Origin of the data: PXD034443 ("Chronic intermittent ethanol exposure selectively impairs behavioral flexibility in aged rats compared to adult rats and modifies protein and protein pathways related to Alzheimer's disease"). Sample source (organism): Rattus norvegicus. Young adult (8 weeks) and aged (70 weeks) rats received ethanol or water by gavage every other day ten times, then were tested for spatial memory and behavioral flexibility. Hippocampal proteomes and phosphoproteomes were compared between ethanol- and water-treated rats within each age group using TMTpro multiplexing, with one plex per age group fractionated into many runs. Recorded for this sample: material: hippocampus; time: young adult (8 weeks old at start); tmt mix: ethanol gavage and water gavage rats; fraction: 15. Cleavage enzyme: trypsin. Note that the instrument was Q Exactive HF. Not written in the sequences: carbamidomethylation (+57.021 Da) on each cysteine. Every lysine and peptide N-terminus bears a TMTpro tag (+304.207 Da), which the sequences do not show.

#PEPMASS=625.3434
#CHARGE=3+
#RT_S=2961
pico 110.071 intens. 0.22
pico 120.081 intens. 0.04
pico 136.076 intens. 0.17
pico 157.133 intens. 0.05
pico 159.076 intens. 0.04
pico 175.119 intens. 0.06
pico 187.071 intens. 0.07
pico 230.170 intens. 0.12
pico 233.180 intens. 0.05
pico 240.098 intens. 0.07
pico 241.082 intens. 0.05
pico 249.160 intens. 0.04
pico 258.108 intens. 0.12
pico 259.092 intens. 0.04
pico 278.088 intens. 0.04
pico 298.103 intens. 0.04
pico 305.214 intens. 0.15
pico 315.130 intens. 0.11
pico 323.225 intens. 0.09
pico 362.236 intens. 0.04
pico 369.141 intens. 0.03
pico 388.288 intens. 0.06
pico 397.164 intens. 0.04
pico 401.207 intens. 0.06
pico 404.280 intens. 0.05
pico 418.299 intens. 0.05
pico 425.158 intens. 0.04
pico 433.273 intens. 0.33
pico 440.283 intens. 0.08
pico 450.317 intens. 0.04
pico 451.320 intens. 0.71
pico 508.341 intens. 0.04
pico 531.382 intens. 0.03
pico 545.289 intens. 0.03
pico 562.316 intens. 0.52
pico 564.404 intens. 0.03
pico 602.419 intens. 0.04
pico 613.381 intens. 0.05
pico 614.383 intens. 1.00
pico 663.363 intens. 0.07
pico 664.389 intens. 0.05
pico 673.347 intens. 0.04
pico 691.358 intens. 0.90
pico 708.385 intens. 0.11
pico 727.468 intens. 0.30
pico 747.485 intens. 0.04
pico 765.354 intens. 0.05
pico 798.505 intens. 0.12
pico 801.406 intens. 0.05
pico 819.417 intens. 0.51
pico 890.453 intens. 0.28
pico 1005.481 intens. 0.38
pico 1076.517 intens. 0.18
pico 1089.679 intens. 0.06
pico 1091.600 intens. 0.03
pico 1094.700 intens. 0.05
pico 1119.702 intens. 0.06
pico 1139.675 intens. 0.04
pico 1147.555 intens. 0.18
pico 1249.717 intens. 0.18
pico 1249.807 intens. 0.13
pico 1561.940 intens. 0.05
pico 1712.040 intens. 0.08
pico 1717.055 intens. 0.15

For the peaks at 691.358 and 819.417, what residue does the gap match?
The residue matching the gap of 128.059 is glutamine (Q), residue mass 128.059.

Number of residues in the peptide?
Residue count: 11.

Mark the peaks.
y2 = 614.383, b3 = 691.358, y1 = 451.320, b2 = 562.316, b4 = 819.417, b6 = 1005.481, b1 = 433.273, y3 = 727.468, b5 = 890.453, b7 = 1076.517, b8 = 1147.555, immonium Y = 136.076, intact tag = 305.214, y4 = 798.505, EQ internal = 258.108, QAD internal = 315.130, a3 = 663.363, AD internal = 187.071, EQ-H2O internal = 240.098, b4-H2O = 801.406, EE-H2O internal = 241.082, b3-H2O = 673.347, AD-CO internal = 159.076, EE internal = 259.092, b2-NH3 = 545.289

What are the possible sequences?
QEEQADAALYK - 99%